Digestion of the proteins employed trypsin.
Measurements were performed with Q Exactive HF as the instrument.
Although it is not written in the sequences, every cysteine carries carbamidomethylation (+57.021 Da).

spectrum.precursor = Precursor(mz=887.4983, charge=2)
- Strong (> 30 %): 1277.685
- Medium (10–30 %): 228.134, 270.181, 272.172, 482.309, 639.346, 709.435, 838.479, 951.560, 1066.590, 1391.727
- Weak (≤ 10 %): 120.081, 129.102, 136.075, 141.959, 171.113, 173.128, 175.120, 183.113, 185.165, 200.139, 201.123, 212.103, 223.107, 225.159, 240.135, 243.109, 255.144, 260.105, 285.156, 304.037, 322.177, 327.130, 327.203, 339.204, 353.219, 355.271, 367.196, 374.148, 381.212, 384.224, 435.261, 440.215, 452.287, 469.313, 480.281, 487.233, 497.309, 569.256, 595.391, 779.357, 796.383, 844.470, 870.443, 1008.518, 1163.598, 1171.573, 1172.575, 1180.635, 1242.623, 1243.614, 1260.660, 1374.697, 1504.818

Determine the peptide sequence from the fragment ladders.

In neutral form, the 2+ precursor at m/z 887.4983 has a mass of 1772.982 Da.

For the y series, read from the C-terminus and start from water plus a proton (19.018):
y1 175.120: +156.102 = R
y2 272.172: +97.052 = P
y4 482.309: +210.137 = a gap that could be L/I + P
y5 595.391: +113.082 = L/I
y6 709.435: +114.044 = N
y7 838.479: +129.044 = E
y8 951.560: +113.081 = L/I
y9 1066.590: +115.030 = D
y10 1180.635: +114.045 = N
y11 1277.685: +97.050 = P
y12 1391.727: +114.042 = N
y13 1504.818: +113.091 = L/I
Step from the final y ion to the whole peptide (MH+): 269.17 = a gap that could be L/I + R

b ladder from the N-terminus, baseline proton = 1.007:
b2 171.113: +170.106 = a gap that could be A + V, or G + L/I
b3 270.181: +99.068 = V
b5 497.309: +227.128 = a gap that could be A + R, or L/I + N, or Q + V

From these steps alone: [gap 170.106]VLNPNDLENL[gap 210.137]PR. I and L are not distinguished.

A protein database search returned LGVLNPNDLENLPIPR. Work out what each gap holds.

LG accounts for the 170.106 gap (calc. 170.106).
PI accounts for the 210.137 gap (calc. 210.137).
Its calculated mass is 1772.978 Da, and the precursor gives 1772.982.

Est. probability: 0.99
Identified fragments: {"171.113": "b2", "175.120": "y1", "200.139": "LN-CO internal", "212.103": "NP internal", "228.134": "LN internal", "255.144": "y2-NH3", "270.181": "b3", "272.172": "y2", "327.130": "PND internal", "327.203": "VLN internal", "384.224": "GVLN internal", "440.215": "PNDL internal", "469.313": "a5", "480.281": "b5-NH3", "482.309": "y4", "497.309": "b5", "569.256": "PNDLE internal", "595.391": "y5", "639.346": "y11^2", "709.435": "y6", "838.479": "y7", "951.560": "y8", "1066.590": "y9", "1163.598": "y10-NH3", "1180.635": "y10", "1260.660": "y11-NH3", "1277.685": "y11", "1374.697": "y12-NH3", "1391.727": "y12", "1504.818": "y13"}